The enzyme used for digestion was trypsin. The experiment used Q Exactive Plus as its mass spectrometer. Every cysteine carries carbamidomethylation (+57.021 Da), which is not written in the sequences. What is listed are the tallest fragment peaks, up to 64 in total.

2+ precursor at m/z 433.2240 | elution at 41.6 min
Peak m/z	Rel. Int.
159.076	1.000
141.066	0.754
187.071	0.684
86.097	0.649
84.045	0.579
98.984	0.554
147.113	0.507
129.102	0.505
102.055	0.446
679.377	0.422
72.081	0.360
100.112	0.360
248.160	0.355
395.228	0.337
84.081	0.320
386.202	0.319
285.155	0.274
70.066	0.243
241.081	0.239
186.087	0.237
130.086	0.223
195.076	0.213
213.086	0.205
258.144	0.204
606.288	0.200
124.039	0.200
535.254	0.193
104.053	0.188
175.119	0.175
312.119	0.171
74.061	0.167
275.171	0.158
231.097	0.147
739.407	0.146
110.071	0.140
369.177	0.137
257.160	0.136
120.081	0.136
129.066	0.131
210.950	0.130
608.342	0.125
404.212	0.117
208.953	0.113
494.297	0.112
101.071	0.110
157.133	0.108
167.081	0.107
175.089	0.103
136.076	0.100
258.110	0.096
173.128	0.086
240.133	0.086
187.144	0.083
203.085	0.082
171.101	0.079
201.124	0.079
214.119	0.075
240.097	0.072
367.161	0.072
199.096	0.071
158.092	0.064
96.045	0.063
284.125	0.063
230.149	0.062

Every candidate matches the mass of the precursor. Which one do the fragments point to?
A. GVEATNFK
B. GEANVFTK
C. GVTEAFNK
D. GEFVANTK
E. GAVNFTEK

B (GEANVFTK).

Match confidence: secure
Marked peaks: V immonium 72.08, T immonium 74.06, E-H2O immonium 84.05, K-NH3 immonium 84.08, E immonium 102.06, F immonium 120.08, y1-H2O 129.10, y1-NH3 130.09, y1 147.11, a2 159.08, b2 187.07, y2-H2O 230.15, b3-H2O 240.10, y2 248.16, b3 258.11, int. ANV 285.16, y3 395.23, y4 494.30, y5 608.34, y6 679.38